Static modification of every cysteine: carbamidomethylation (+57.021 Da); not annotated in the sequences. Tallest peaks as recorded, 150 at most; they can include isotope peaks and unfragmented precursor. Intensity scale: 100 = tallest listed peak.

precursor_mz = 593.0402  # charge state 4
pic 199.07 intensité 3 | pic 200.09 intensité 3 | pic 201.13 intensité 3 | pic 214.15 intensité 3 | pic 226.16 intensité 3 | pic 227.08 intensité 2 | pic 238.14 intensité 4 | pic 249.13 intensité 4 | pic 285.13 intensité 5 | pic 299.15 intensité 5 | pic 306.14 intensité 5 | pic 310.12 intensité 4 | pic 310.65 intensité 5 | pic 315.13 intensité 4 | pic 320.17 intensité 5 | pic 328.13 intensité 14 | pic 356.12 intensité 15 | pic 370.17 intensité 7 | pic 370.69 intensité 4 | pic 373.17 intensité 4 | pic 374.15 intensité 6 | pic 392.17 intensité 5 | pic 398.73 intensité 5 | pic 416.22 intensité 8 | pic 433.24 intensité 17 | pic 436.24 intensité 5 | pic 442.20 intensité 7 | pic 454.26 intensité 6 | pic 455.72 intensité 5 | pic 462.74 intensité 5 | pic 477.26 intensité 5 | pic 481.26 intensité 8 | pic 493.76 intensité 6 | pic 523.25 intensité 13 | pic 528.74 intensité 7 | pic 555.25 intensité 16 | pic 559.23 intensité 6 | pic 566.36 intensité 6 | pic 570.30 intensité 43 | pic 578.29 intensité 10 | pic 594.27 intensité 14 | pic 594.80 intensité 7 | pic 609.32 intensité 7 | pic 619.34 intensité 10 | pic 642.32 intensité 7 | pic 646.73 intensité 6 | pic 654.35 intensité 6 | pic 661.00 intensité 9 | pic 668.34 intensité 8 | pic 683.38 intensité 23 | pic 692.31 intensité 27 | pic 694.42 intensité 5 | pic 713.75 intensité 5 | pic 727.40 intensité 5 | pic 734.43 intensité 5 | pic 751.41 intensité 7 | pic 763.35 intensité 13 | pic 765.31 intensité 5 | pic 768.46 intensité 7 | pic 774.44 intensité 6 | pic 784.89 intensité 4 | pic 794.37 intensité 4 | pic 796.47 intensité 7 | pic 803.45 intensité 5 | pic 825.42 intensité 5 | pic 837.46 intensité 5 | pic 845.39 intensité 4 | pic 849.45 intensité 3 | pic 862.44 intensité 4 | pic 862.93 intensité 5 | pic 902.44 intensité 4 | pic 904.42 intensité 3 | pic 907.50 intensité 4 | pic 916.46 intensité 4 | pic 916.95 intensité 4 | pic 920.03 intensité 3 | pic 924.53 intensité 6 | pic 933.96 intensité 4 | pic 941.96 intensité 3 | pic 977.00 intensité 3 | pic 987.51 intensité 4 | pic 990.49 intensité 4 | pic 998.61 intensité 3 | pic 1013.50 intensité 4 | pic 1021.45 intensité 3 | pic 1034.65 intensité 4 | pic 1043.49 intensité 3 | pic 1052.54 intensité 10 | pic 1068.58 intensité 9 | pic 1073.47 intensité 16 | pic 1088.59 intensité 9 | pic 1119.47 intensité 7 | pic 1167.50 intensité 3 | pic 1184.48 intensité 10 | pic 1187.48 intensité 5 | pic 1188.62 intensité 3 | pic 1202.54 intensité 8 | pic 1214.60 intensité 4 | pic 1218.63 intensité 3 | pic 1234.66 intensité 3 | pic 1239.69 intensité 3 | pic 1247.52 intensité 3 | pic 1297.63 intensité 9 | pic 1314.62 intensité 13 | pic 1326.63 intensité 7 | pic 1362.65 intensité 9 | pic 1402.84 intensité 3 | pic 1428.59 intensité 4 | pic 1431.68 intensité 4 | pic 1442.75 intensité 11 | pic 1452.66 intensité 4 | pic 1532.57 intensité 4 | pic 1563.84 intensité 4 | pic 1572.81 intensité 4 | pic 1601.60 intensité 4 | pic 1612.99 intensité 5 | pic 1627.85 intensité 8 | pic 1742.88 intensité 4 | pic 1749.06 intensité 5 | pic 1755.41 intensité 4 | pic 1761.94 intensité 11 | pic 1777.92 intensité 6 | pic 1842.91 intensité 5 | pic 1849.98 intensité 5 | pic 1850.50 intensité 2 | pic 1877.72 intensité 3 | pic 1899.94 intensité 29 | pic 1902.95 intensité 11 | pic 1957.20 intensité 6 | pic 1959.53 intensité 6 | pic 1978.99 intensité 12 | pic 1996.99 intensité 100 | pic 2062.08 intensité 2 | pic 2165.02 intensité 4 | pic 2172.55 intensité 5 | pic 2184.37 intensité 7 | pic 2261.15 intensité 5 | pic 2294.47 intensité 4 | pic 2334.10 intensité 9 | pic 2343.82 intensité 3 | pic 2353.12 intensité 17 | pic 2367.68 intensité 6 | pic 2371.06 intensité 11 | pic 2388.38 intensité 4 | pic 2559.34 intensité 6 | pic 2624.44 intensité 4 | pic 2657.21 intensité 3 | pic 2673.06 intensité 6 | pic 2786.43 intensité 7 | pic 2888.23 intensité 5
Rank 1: WGEPGTNGQHAFYQLIHQGTK
Confidence: very strong, 99%
Calculated mass: 2368.1349 Da | Precursor error: -1.3 ppm | Backbone bonds with an ion: 11 of 20 | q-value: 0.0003 | From protein: Glucose-6-phosphate isomerase (Gpi, P06745) | Residues: 380-400 | Protein's organism: Mus musculus | Neutral mass: 2368.132 Da | Peptide ends: one end was not made by the enzyme | Residues whose order the peaks leave open: W1-E3, T6-N7, G8-Q9, H10-A11, F12-Y13, Q18-K21
Peak labels: 1996.99 = y18, 570.30 = y5, 1899.94 = y17, 683.38 = y6, 433.24 = y4, 555.25 = PGTNGQ internal, 1978.99 = y18-H2O, 1442.75 = y12, 416.22 = y4-NH3, 1627.85 = y14, 370.17 = PGTN internal, 796.47 = y7, 609.32 = y10-NH3^2, 924.53 = y8, 454.26 = y8-NH3^2, 1842.91 = y16, 398.73 = y7^2, 862.93 = y15-NH3^2, 990.49 = y18-NH3^2, 862.44 = y15-H2O^2, 907.50 = y8-NH3, 1428.59 = b13-NH3, 2165.02 = y20-H2O, 941.96 = y17-NH3^2, 1234.66 = y10

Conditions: Sample from Mus musculus. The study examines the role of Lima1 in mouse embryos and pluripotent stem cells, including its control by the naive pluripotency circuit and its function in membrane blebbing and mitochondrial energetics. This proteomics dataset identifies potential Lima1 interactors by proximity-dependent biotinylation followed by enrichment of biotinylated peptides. Sample conditions: treatment: proximity-dependent biotinylation of Lima1 interactors; extract: anti-biotin antibody enrichment of biotinylated peptides. Protein digestion was performed with trypsin. The peptides were measured on timsTOF Pro. The software merged each recognised isotope cluster into one peak at charge 1.